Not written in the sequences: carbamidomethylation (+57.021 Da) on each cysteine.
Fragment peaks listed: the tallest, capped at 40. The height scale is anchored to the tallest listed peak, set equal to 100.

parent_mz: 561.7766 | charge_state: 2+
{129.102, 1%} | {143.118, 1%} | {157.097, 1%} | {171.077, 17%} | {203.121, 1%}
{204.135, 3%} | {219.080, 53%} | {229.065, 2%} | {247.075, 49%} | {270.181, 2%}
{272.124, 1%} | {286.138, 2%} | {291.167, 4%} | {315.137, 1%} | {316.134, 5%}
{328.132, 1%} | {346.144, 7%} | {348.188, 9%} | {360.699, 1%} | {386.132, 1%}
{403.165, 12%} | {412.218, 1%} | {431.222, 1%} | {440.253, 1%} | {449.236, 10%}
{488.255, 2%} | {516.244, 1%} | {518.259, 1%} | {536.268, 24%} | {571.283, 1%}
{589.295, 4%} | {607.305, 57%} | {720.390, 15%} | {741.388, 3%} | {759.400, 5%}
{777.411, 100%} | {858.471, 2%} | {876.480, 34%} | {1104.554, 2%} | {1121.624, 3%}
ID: DMVGIASTGSGK (0.99)
Elemental formula: C45H79N13O18S | Calculated monoisotopic mass: 1121.5387 Da | Mass error: -0.0 ppm | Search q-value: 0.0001 | Order taken from the database: D1-M2, G11-K12
What each peak is: 777.41 -> y9, 607.31 -> y7, 219.08 -> a2, 247.08 -> b2, 876.48 -> y10, 536.27 -> y6, 720.39 -> y8, 403.17 -> b4, 449.24 -> y5, 348.19 -> y4, 346.14 -> b3, 759.40 -> y9-H2O, 291.17 -> y3, 589.30 -> y7-H2O, 204.14 -> y2, 858.47 -> y10-H2O, 270.18 -> internal VGI, 229.07 -> b2-H2O, 488.26 -> a5, 360.70 -> y8++, 518.26 -> y6-H2O, 129.10 -> y1-H2O, 431.22 -> y5-H2O, 157.10 -> internal VG, 516.24 -> b5, 328.13 -> b3-H2O

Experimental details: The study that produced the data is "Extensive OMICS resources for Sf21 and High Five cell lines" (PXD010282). The study covers Spodoptera frugiperda and Trichoplusia ni. The sample: strain: High Five; material: cells; extract: tryptic peptides, high pH reversed-phase prefractionated; method: MaxQuant Andromeda peak list, HCD FTMS. Digest: trypsin. Multiply charged fragments may be listed at their singly charged m/z, since the data were charge-deconvoluted.